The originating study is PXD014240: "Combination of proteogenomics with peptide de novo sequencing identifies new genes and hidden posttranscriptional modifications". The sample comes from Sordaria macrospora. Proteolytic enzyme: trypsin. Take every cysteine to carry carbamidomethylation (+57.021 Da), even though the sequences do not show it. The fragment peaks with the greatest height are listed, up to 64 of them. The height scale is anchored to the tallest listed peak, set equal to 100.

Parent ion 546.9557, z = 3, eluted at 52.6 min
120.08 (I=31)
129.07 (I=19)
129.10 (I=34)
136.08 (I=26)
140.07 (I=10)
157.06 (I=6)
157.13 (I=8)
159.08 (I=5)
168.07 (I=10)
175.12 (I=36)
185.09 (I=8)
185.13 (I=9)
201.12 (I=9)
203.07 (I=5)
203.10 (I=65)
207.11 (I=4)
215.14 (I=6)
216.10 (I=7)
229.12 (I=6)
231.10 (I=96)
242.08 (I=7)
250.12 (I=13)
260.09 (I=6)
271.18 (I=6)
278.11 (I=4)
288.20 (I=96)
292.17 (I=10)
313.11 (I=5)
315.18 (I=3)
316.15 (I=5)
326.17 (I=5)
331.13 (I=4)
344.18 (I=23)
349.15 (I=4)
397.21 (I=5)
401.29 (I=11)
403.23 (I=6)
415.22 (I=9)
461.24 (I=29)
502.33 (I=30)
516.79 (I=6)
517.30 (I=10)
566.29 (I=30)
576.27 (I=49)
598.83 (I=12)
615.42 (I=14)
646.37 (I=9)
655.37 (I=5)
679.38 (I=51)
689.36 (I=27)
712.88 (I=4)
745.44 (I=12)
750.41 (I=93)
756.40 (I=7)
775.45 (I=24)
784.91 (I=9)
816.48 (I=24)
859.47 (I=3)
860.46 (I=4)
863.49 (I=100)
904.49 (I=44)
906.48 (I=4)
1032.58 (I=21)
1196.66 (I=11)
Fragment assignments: 175.12 is y1 +R, 288.20 is y2 +L, 401.29 is y3 +L, 502.33 is y4 +T, 615.42 is y5 +L, 775.45 is y6 +C, 904.49 is y7 +E, 1032.58 is y8 +K, 516.79 is y8²⁺, 129.07 is b2 +AG, 216.10 is b3 +S, 331.13 is b4 +D, 271.18 is y2-NH3, 646.37 is y10-NH3²⁺, 313.11 is b4-H2O, 242.08 is int(GSD-H2O), 260.09 is int(GSD), 316.15 is int(SDL), 136.08 is imm Y
Candidate: AGSDLYKECLTLLR
Probability: 0.99
Monoisotopic mass: 1637.8447 Da
Error: +0.4 ppm
Matched intensity: 30%
Taxon: Sordaria macrospora
Observed mass: 1637.845 Da
Order not shown by the fragments: A1-G2, L5-Y6